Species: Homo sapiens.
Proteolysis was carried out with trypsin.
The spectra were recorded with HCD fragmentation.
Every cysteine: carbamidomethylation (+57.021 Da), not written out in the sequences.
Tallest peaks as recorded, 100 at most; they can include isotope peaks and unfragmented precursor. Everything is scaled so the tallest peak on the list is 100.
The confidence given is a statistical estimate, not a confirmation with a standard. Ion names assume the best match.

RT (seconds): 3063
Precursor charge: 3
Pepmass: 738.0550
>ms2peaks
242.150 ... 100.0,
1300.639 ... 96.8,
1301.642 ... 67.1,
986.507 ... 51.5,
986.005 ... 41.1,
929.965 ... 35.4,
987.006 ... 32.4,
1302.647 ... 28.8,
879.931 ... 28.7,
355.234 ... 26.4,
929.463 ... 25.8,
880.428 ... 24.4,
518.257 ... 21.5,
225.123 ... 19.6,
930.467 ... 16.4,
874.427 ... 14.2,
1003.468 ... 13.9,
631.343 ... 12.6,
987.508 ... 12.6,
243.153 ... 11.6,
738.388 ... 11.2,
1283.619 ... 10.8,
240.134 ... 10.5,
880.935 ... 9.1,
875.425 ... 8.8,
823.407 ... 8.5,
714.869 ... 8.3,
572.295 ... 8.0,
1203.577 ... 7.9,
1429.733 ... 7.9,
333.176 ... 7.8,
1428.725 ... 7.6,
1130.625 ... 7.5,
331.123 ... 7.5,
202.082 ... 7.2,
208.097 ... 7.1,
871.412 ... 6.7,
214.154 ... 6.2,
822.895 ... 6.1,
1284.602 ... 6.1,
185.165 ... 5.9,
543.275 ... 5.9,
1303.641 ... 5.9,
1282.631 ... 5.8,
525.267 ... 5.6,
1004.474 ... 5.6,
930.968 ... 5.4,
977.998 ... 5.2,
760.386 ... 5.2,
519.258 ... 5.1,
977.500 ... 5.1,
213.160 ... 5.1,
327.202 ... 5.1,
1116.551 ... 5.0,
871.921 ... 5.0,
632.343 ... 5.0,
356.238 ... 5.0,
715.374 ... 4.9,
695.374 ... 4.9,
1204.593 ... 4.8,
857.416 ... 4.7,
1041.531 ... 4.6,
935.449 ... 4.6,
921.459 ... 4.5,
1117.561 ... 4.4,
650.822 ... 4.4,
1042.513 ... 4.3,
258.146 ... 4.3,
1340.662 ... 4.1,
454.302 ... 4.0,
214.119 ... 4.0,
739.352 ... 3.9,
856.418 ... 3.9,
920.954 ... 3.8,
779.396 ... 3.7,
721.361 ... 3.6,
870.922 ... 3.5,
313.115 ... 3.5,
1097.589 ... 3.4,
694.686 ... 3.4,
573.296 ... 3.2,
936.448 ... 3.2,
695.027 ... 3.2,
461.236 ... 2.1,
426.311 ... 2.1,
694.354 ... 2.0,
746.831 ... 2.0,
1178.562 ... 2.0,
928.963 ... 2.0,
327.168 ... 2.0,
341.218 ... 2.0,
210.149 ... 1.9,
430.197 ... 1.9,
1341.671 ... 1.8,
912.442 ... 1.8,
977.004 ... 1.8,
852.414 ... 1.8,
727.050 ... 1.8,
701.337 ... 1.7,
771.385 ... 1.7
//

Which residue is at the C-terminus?
Lysine, symbol K.

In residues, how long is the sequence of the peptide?
20 residues in total.

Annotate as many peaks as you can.
333.176 is y3 +GEK; 461.236 is y4 +Q; 518.257 is y5 +G; 631.343 is y6 +L; 760.386 is y7 +E; 874.427 is y8 +N; 1003.468 is y9 +E; 1116.551 is y10 +L; 1203.577 is y11 +S; 1300.639 is y12 +P; 650.822 is y12++; 1428.725 is y13 +K; 714.869 is y13++; 779.396 is y14++ +E; 879.931 is y16++ +NS; 929.463 is y17++ +V; 986.005 is y18++ +I; 242.150 is b2 +LQ; 355.234 is b3 +I; 454.302 is b4 +V; 258.146 is y2-H2O; 856.418 is y8-H2O; 1282.631 is y12-H2O; 1283.619 is y12-NH3; 870.922 is y16-H2O++; 871.412 is y16-NH3++; 920.954 is y17-NH3++; 977.004 is y18-H2O++; 977.500 is y18-NH3++; 1041.531 is y19-NH3++; 225.123 is b2-NH3; 214.154 is a2; 185.165 is IV-CO internal; 202.082 is NS internal; 213.160 is IV internal; 214.119 is VN internal; 313.115 is NSE-H2O internal; 327.202 is IVN internal; 331.123 is NSE internal; 341.218 is QIV internal; 243.153 is b2 isotope; 356.238 is b3 isotope; 519.258 is y5 isotope; 632.343 is y6 isotope; 715.374 is y13++ isotope; 871.921 is y16-NH3++ isotope; 875.425 is y8 isotope; 880.428 is y16++ isotope; 880.935 is y16++ 2nd isotope; 921.459 is y17-NH3++ isotope; 929.965 is y17++ isotope; 930.467 is y17++ 2nd isotope; 930.968 is y17++ 3rd isotope; 977.998 is y18-NH3++ isotope; 986.507 is y18++ isotope; 987.006 is y18++ 2nd isotope; 987.508 is y18++ 3rd isotope; 1004.474 is y9 isotope; 1117.561 is y10 isotope; 1301.642 is y12 isotope; 1302.647 is y12 2nd isotope; 1303.641 is y12 3rd isotope; 1429.733 is y13 isotope

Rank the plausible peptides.
1. LQIVNSEKPSLENELGQGEK (0.99)